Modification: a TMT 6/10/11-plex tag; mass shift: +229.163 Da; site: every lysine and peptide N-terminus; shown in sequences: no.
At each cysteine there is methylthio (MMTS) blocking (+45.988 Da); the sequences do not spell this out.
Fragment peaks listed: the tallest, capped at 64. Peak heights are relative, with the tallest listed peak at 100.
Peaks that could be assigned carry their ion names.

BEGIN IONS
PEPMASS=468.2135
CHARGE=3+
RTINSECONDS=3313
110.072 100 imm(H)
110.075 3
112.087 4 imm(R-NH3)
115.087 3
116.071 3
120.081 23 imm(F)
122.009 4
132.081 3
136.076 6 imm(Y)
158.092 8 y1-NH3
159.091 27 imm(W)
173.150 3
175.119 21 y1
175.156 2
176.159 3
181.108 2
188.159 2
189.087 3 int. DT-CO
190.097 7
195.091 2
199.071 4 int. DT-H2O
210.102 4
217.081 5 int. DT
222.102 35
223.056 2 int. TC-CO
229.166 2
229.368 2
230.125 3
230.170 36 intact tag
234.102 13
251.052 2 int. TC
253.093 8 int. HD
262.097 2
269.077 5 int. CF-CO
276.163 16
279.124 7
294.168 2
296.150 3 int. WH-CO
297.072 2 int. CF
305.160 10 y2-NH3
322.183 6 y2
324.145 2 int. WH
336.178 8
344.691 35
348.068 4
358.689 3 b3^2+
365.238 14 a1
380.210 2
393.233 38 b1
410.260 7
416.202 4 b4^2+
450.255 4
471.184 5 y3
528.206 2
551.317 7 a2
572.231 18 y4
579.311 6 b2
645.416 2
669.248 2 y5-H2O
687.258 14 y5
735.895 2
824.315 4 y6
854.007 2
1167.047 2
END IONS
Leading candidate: YWHDTCFR
Conf.: almost certain
Modified residues: only the fixed ones; Chemical formula: C61[13C]4H88N15[15N]O15S2; Calculated monoisotopic mass: 1401.6161 Da; Intensity explained: 67%; Cleavages seen: 7 of 7; Species: Oryctolagus cuniculus; Precursor neutral mass: 1401.619 Da; Stretches of unproven order: none

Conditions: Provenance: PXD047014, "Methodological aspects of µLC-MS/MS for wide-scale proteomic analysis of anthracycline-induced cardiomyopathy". The sample was taken from Oryctolagus cuniculus. The study tests whether microflow LC-MS/MS can replace nanoflow LC-MS/MS for deep TMT-based proteomics, applied to rabbit left ventricular myocardium from severe daunorubicin-induced cardiomyopathy. Three daunorubicin-treated and three saline control rabbits were TMT-labelled, pooled, and analysed after 1D or 2D (high-pH fractionation) separation. The peptides come from proteins digested with trypsin. MS2 spectra: HCD, acquired on Q Exactive.